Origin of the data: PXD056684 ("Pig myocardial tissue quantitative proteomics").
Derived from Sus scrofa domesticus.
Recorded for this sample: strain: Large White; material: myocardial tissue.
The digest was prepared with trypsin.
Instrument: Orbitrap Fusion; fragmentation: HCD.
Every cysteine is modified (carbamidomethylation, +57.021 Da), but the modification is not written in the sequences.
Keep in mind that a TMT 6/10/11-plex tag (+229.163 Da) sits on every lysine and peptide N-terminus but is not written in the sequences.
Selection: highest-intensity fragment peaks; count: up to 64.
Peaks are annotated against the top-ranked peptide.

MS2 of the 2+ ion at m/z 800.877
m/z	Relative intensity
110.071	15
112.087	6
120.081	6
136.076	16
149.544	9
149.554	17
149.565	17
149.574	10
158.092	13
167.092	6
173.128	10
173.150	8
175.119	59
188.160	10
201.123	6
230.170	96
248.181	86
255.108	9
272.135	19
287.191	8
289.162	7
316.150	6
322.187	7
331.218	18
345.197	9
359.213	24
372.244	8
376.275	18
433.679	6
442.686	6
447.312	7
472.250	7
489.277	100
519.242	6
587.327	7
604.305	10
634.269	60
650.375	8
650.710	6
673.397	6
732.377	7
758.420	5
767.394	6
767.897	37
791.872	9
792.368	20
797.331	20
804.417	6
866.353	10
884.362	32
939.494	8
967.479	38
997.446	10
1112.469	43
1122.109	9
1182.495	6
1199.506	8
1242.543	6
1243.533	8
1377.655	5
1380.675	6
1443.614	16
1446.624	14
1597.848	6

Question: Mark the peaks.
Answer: 175.119 = y1+ +R, 289.162 = y2+ +N, 489.277 = y4+ +SI, 604.305 = y5+ +D, 804.417 = y7+ +SI, 967.479 = y8+ +Y, 1242.543 = y10+ +CD, 359.213 = b1+ +E, 519.242 = b2+ +C, 634.269 = b3+ +D, 797.331 = b4+ +Y, 884.362 = b5+ +S, 997.446 = b6+ +I, 1112.469 = b7+ +D, 1199.506 = b8+ +S, 158.092 = y1-NH3+, 272.135 = y2-NH3+, 472.250 = y4-NH3+, 866.353 = b5-H2O+, 331.218 = a1+, 791.872 = prec-H2O++, 792.368 = prec-NH3++, 173.128 = internal SI-CO, 201.123 = internal SI, 316.150 = internal SID, 112.087 = imm(R-NH3), 136.076 = imm(Y), 230.170 = cleaved tag

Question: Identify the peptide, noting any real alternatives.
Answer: ECDYSIDSINR (prob. 99%)

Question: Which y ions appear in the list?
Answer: y1, y2, y4, y5, y7, y8 and y10.

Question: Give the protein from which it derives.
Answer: Talin 2 (TLN2, A0A8D1AWZ4), residues 1662 to 1672 (other genes whose proteins hold it: 4).

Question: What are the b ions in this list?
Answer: b1, b2, b3, b4, b5, b6, b7 and b8.

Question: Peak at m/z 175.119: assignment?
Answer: m/z: 175.119 | Ion: y1+ | Description: the last residue (R), charge 1+